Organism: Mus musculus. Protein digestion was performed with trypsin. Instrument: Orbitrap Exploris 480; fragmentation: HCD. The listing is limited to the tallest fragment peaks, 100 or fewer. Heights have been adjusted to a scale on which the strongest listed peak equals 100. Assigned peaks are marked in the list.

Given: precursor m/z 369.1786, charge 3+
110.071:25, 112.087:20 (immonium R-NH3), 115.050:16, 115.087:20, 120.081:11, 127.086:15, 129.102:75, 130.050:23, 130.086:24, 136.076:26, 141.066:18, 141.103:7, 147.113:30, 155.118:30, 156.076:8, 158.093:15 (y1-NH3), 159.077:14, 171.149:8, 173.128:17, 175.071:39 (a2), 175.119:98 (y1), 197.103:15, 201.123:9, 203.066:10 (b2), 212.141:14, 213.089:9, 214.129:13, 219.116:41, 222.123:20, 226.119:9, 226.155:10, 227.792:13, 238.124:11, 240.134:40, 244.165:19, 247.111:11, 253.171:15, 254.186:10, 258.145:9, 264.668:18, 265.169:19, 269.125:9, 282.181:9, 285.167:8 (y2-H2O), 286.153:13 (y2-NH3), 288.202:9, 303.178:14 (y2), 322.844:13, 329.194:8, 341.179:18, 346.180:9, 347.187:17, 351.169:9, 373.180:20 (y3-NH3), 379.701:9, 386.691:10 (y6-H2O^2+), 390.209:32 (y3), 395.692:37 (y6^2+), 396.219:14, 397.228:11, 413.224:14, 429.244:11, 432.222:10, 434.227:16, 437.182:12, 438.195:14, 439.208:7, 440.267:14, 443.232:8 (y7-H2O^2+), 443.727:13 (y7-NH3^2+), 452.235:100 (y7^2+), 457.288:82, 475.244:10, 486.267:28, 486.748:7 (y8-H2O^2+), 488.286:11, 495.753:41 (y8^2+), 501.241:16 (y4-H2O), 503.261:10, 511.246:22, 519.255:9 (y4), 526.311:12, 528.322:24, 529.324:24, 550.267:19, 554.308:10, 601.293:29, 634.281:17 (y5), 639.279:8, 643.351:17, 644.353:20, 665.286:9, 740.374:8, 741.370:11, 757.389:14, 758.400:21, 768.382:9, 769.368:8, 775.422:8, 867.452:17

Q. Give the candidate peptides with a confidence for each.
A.
1. DSLRDESQR [confident, 99%]